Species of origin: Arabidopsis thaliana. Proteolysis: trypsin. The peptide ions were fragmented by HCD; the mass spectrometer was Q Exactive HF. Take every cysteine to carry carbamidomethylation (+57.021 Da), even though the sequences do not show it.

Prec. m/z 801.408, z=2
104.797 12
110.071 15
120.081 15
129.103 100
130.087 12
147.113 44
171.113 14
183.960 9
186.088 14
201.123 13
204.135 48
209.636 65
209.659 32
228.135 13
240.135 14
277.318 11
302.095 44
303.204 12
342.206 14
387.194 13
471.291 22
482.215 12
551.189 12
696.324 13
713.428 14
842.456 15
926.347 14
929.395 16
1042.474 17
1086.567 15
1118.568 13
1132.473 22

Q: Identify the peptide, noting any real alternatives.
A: KEEEMIELEGPLGK - 0.99

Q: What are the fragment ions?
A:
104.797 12 n/a
110.071 15 n/a
120.081 15 n/a
129.103 100 y1-H2O
130.087 12 y1-NH3
147.113 44 y1
171.113 14 n/a
183.960 9 n/a
186.088 14 n/a
201.123 13 n/a
204.135 48 y2
209.636 65 n/a
209.659 32 n/a
228.135 13 n/a
240.135 14 b2-H2O
277.318 11 n/a
302.095 44 n/a
303.204 12 n/a
342.206 14 n/a
387.194 13 b3
471.291 22 y5
482.215 12 n/a
551.189 12 n/a
696.324 13 n/a
713.428 14 y7
842.456 15 y8
926.347 14 n/a
929.395 16 n/a
1042.474 17 n/a
1086.567 15 y10
1118.568 13 n/a
1132.473 22 n/a

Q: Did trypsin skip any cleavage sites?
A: 1 missed: after K1.

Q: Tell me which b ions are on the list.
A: b3.

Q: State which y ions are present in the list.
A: y1, y2, y5, y7, y8 and y10.

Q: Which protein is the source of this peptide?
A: Anaphase-promoting complex subunit 8 (APC8, Q9STS3), residues 139 to 152; it is shared, with other genes numbering 2.